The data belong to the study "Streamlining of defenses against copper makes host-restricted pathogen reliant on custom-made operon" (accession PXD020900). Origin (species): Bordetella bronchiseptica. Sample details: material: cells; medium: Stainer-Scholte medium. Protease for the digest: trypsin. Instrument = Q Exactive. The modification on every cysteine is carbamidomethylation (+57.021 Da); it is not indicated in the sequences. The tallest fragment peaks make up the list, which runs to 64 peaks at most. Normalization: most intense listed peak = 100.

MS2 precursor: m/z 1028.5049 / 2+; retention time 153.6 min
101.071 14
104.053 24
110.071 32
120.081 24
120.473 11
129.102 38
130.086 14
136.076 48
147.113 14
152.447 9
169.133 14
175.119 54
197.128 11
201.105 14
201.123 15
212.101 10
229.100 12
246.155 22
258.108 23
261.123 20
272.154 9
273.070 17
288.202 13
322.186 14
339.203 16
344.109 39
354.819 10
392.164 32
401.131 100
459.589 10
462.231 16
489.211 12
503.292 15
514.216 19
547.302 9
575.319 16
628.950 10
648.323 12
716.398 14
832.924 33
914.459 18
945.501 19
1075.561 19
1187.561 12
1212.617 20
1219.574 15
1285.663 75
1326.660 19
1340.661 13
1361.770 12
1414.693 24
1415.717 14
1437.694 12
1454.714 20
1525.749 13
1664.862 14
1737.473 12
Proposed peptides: {"MPYPIQNHEMVNVSQLR": "99%"}
Mods: none
Theoretical neutral mass: 2055.0030 Da
Precursor error: -3.8 ppm
Source protein: Protein HflK (hflK, A0ABR4RBU8)
Residues: 130-146
Observed mass: 2054.995 Da
Order taken from the database: M1-P2, E9-V11, N12-V13, S14-Q15
Annotation: y1 = 175.119, y2 = 288.202, y4 = 503.292, y6 = 716.398, y9 = 1075.561, y10 = 1212.617, y11 = 1326.660, y12 = 1454.714, y14 = 1664.862, y14^2 = 832.924, y15^2 = 914.459, b2 = 229.100, b3 = 392.164, b4 = 489.211, y12-17 = 1437.694, a2 = 201.105, int PIQ = 339.203, Q immonium = 101.071, M immonium = 104.053, H immonium = 110.071, Y immonium = 136.076